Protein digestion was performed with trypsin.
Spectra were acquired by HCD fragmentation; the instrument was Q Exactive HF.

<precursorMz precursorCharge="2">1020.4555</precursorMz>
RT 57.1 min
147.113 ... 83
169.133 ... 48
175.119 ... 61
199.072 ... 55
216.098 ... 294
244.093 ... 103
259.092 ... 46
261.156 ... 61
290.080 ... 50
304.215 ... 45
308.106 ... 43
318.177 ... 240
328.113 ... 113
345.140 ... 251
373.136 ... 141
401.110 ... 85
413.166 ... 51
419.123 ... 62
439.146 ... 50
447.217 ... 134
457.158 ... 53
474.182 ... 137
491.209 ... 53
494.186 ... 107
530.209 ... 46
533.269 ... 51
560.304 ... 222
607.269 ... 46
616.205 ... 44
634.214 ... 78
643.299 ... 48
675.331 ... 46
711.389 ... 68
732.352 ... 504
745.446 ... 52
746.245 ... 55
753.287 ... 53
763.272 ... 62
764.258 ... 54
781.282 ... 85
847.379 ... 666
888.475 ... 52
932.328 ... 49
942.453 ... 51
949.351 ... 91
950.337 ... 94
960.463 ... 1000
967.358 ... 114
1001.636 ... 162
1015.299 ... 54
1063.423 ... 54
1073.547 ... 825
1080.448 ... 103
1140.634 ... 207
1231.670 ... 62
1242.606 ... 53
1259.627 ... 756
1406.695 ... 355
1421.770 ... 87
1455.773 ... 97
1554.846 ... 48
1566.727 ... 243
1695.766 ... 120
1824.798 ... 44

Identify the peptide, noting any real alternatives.
TNEEC(+57.02)FWIIDGDLEGNK
Estimated confidence: very strong
Not ruled out: none found

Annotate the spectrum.
147.113 = y1 | 199.072 = b2-NH3 | 216.098 = b2 | 244.093 = internal-NE | 259.092 = internal-EE | 261.156 = y2 | 290.080 = internal-EC(+57.02) | 308.106 = internal-C(+57.02)F | 318.177 = y3 | 328.113 = b3-NH3 | 345.140 = b3 | 373.136 = internal-NEE | 401.110 = internal-EEC(+57.02)-H2O | 419.123 = internal-EEC(+57.02) | 447.217 = y4 | 457.158 = b4-NH3 | 474.182 = b4 | 494.186 = internal-C(+57.02)FW | 560.304 = y5 | 607.269 = internal-C(+57.02)FWI | 616.205 = b5-H2O | 634.214 = b5 | 675.331 = y6 | 732.352 = y7 | 753.287 = a6 | 763.272 = b6-H2O | 764.258 = b6-NH3 | 781.282 = b6 | 847.379 = y8 | 942.453 = y9-H2O | 949.351 = b7-H2O | 950.337 = b7-NH3 | 960.463 = y9 | 967.358 = b7 | 1063.423 = b8-NH3 | 1073.547 = y10 | 1080.448 = b8 | 1242.606 = y11-NH3 | 1259.627 = y11 | 1406.695 = y12 | 1566.727 = y13 | 1695.766 = y14 | 1824.798 = y15

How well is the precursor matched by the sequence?
m/z (calc) = 1020.4544; error = +1.1 ppm.

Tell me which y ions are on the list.
y1, y2, y3, y4, y5, y6, y7, y8, y9, y10, y11, y12, y13, y14 and y15.

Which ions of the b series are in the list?
b2, b3, b4, b5, b6, b7 and b8.

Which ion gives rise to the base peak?
The peak at m/z 960.463 is the ion y9, which here means the last 9 residues (IDGDLEGNK), charge 1+.